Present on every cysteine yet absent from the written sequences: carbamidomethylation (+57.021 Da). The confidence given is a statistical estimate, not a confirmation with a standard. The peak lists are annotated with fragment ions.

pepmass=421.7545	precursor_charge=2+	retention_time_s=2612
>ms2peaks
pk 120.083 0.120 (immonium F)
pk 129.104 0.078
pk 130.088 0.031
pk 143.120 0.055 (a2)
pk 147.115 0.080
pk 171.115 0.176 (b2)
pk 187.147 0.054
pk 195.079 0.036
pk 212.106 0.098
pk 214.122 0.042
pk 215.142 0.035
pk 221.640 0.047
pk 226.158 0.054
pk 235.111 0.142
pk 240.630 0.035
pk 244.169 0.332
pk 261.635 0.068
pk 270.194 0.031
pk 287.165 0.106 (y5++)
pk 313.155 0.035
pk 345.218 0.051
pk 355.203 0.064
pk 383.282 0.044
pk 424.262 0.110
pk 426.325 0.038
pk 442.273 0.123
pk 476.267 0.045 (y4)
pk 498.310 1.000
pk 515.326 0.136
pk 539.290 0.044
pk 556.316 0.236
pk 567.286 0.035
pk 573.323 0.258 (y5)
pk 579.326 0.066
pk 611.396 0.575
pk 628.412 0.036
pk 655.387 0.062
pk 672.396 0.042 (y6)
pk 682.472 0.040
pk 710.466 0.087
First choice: VAVPFGPR (90%)
PTMs: none | Molecular formula: C40H63N11O9 | Bond coverage: 3 of 7 | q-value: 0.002 | Species: Brochothrix thermosphacta | Neutral mass: 841.494 Da
Further peaks fit a co-eluting peptide: RLIDIVNPTPK/3 at m/z 422.60, with y1 (147.12), y2 (244.17), b2 (270.19), y3 (345.22), b3 (383.28), y4 (442.27), b4 (498.31), y5 (556.32), b5 (611.40), y6 (655.39), b6 (710.47)

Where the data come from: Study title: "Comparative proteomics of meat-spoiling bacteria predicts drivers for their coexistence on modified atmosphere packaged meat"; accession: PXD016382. Sample conditions: material: bacterial cells; medium: meat simulation medium; time: exponential growth phase. Proteolysis was carried out with trypsin. MS instrument: Q Exactive HF-X | fragmentation: HCD.